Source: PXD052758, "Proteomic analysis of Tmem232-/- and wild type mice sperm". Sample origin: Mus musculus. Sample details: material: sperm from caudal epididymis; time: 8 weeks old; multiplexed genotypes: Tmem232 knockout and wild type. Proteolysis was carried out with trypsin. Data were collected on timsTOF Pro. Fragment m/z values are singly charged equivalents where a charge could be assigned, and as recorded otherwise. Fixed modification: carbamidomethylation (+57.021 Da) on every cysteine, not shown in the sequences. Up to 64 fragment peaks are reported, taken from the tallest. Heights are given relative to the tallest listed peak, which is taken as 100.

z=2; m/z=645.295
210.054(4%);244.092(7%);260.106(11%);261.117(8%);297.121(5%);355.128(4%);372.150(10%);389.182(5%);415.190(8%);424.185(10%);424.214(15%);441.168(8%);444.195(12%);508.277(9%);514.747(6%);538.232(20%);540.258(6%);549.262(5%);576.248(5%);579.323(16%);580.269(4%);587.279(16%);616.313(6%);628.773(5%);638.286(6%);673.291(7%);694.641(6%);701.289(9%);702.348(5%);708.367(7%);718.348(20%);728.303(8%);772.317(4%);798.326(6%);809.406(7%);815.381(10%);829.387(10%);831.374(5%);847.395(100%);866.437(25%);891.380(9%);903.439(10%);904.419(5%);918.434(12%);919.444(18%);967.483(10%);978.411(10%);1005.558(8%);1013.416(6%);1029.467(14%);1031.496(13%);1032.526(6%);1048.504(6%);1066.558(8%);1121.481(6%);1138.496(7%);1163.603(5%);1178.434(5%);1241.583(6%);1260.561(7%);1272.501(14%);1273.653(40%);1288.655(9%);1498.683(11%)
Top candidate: DQQAPYYNYK - high
Modifications: none
Molecular formula: C59H80N14O19
Calculated mass: 1288.5724 Da
Intensity explained: 28%
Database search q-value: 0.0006
Source protein: Di-N-acetylchitobiase (Ctbs, Q8R242)
Species: Mus musculus
Labelled peaks:
847.395	y6+
587.279	y4+
424.214	y3+
1029.467	y8-NH3+
918.434	y7+
424.185	int PYY
372.150	b3+
701.289	int PYYNY
244.092	b2+